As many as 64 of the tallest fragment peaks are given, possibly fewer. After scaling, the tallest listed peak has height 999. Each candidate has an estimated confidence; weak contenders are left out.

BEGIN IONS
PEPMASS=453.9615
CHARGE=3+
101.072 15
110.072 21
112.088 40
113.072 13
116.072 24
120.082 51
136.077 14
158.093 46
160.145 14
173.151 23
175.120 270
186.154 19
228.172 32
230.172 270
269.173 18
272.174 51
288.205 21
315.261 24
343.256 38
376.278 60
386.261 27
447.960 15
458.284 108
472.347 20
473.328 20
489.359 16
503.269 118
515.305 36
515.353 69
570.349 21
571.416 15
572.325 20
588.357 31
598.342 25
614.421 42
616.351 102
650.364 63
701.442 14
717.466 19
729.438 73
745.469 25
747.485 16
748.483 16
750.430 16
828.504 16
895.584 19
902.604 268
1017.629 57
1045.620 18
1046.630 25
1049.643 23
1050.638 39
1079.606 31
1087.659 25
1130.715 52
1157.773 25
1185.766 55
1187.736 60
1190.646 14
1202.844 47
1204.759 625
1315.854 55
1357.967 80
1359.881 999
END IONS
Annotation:
- y1 +R, 175.12
- y6, 902.60
- y7 +D, 1017.63
- b1 +[TMT6plex]-L, 343.26
- b2 +D, 458.28
- b3 +G, 515.31
- b4 +T, 616.35
- b5 +L, 729.44
- b6 +V, 828.50
- b7 +K[TMT6plex], 1185.77
- y1-NH3, 158.09
- y2-NH3, 515.35
- y3-NH3, 614.42
- b4-H2O, 598.34
- a1, 315.26
- a4, 588.36
- a5, 701.44
- a7, 1157.77
- parent-H2O(3+), 447.96
- parent, 1359.88
- imm(R-NH3), 112.09
- tag ion, 230.17
Proposed sequence: [TMT6plex]-LDGTLVK[TMT6plex]R
Confidence in the match: 0.99
Other candidates: nothing close
Modifications: a TMT 6/10/11-plex tag on the N-terminus and a TMT 6/10/11-plex tag on K7 | Monoisotopic mass: 1358.8651 Da | Mass error: -1.8 ppm | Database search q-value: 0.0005 | Measured neutral mass: 1358.863 Da | Order not shown by the fragments: none

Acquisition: The biological source of the sample is Cupriavidus necator H16. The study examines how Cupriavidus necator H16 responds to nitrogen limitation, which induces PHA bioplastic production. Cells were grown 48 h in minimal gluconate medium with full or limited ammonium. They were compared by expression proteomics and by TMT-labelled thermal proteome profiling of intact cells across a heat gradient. The sample was digested using trypsin. Measurements were performed with Q Exactive as the instrument. The software merged each recognised isotope cluster into one peak at charge 1.